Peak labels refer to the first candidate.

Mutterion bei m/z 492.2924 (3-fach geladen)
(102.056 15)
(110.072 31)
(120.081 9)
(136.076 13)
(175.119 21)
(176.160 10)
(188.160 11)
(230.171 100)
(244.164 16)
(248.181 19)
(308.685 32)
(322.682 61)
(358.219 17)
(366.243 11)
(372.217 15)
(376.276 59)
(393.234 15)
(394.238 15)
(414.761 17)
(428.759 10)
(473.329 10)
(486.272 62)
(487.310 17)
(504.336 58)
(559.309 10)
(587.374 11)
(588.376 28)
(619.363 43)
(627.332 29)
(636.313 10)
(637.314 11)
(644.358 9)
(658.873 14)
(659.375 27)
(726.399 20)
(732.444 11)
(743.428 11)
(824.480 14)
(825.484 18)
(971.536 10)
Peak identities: 102.056 -> imm(E) | 230.171 -> whole tag | 322.682 -> b3^2+ | 372.217 -> b4^2+ | 376.276 -> y1 | 428.759 -> b5^2+ | 486.272 -> b6^2+ | 504.336 -> y2 | 619.363 -> y3 | 627.332 -> b3-17 | 644.358 -> b3 | 726.399 -> b4-17 | 732.444 -> y4 | 743.428 -> b4 | 971.536 -> b6
Proposed peptide: [+229.1629]-REEVIDQK[+229.1629]
Confidence: near certain
Mods: a TMT 6/10/11-plex tag on the N-terminus and a TMT 6/10/11-plex tag on K8
Calculated monoisotopic mass: 1473.8557 Da
Backbone bonds with an ion: 5 of 7
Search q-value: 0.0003
Precursor neutral mass: 1473.855 Da

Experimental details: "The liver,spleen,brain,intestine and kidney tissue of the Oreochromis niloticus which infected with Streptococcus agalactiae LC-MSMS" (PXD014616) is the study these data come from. Sample origin: Oreochromis niloticus niloticus. The sample: fraction: 5. Protease for the digest: trypsin. Spectra were acquired by HCD fragmentation; the instrument was Q Exactive.